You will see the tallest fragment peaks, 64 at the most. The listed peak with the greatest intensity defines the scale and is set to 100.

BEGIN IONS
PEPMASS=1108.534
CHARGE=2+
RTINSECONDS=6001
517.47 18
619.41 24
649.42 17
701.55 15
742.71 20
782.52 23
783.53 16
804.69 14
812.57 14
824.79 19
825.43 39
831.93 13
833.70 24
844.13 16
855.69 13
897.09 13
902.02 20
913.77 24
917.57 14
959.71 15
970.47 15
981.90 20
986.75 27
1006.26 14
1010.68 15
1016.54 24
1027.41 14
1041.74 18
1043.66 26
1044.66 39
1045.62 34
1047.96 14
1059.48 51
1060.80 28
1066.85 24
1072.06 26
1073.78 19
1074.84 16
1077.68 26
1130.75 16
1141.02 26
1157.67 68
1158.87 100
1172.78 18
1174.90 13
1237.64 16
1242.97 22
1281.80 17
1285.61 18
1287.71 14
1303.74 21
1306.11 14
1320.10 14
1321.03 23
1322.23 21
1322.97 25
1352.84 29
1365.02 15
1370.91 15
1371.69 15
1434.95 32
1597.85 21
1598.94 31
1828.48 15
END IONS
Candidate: NPPPPEGIEIIYNYGK[Carbamyl]EDQ 0.40
Neutral mass: 2215.053 Da
Explained peaks:
619.41: y(5)
782.52: y(6)
1059.48: y(8)
1172.78: y(9)
1285.61: y(10)
1044.66: b(10)
1157.67: b(11)
1434.95: b(13)
1597.85: b(14)
1303.74: b(12)-17

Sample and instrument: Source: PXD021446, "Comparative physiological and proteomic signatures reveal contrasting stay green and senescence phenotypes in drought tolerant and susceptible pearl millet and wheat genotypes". The study's record names Triticum aestivum and [Pennisetum] glaucum subsp. monodii. Experimental condition: extract: total protein, SDS-PAGE pre-fractionated, in-gel tryptic digest. Proteolysis: trypsin. The spectra come from LTQ Orbitrap Elite, and fragmentation was by CID. The fragment scans are low resolution (about ±0.5 m/z).